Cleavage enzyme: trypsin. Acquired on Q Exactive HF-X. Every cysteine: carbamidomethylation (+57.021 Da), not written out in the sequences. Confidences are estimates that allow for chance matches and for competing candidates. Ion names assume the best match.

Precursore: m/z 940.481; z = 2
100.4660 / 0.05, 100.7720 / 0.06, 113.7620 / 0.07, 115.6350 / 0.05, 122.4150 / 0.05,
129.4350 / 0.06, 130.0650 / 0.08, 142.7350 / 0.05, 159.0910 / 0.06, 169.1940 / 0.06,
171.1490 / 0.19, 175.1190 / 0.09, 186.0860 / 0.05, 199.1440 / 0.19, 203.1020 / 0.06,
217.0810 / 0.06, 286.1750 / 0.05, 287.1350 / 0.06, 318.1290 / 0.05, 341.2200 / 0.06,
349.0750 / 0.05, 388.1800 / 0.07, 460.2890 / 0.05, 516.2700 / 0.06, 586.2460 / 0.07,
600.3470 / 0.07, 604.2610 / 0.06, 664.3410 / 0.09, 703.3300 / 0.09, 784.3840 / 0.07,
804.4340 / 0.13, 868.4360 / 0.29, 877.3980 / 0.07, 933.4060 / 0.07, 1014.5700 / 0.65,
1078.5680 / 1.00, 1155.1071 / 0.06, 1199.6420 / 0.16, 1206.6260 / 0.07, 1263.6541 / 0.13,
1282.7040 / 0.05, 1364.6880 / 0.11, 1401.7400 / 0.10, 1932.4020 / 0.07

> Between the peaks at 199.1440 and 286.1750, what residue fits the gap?
The step is 87.0310; serine (S) has residue mass 87.0320 and matches it.

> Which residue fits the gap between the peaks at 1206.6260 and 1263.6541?
The gap comes to 57.0281. The residue that fits is glycine (G), residue mass 57.0215.

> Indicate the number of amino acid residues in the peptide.
Its length is 18 residues.

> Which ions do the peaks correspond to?
1078.5680 → y10+
1014.5700 → y10-CH4SO+
868.4360 → y8+
171.1490 → a2+
199.1440 → b2+
804.4340 → y8-CH4SO+
1263.6541 → y12+
1364.6880 → y13+
1401.7400 → y14-CH4SO+
664.3410 → y6+
175.1190 → y1+
600.3470 → y6-CH4SO+
784.3840 → b8-H2O+
388.1800 → internal TTGQ
1206.6260 → y11+
217.0810 → internal SE
516.2700 → b5+
203.1020 → internal TT
287.1350 → internal TGQ
186.0860 → internal GQ
318.1290 → internal SET
286.1750 → b3+
460.2890 → y4+

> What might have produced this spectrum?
{"VVSETTGQPIGFGM[Oxidation]SVVR": "very high, 99%"}

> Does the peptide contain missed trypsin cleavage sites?
No missed cleavages.

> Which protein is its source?
Proline-rich antigen homolog (pra, P9WIM7, Mycobacterium tuberculosis), residues 184 to 201.